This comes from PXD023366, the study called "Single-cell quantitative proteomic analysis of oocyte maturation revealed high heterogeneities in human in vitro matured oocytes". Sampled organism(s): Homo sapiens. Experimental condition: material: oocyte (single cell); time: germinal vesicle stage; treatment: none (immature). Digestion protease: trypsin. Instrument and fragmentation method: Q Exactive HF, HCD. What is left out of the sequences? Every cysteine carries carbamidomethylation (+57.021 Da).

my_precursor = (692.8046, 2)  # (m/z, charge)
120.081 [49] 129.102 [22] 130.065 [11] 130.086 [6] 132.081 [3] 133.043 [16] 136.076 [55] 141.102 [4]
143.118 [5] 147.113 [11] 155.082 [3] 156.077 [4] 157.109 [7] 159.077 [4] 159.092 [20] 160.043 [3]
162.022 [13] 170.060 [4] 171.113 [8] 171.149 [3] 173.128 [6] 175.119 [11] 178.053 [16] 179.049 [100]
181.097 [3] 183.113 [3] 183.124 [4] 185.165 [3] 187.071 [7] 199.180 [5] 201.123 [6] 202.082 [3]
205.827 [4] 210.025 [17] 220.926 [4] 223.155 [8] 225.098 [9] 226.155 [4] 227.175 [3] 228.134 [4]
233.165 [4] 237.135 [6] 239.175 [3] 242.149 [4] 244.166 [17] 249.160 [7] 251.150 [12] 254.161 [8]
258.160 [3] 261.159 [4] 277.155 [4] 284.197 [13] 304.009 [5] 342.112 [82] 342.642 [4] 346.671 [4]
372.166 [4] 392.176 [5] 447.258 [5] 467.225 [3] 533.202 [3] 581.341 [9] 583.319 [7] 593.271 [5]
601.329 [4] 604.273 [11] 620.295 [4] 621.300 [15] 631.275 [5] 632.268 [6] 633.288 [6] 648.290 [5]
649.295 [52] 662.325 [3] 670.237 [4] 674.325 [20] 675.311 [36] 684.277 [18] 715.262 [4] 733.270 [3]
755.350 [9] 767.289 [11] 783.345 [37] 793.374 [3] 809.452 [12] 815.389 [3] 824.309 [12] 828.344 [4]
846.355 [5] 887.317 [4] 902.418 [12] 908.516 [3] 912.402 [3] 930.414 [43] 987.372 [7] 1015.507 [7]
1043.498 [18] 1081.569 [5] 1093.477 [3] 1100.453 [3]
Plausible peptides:
- HISEGCVFIYC (near certain)
Modifications: only the fixed ones
Chemical formula: C61H89N15O18S2
Error: -0.4 ppm
Intensity explained: 48%
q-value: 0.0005
Source protein: Thioredoxin domain-containing protein 17 (TXNDC17, Q9BRA2)
Position in protein: 59-69
Taxon: Homo sapiens
Precursor neutral mass: 1383.595 Da
Specificity: one end was not made by the enzyme
Marked peaks: y1 = 179.049; y2 = 342.112; Y immonium = 136.076; F immonium = 120.081; b8 = 930.414; b7 = 783.345; b9 = 1043.498; b6 = 684.277; C(cam) immonium = 133.043; b2 = 251.150; a8 = 902.418; a7 = 755.350; a2 = 223.155; a9 = 1015.507; internal IY-CO = 249.160; internal EG = 187.071; internal IS-CO = 173.128; internal IS = 201.123; b7^2+ = 392.176; internal EG-CO = 159.077; internal FI = 261.159; internal IY = 277.155; internal FI-CO = 233.165; b6^2+ = 342.642; internal IS-H2O = 183.113; b4 = 467.225; b8-H2O = 912.402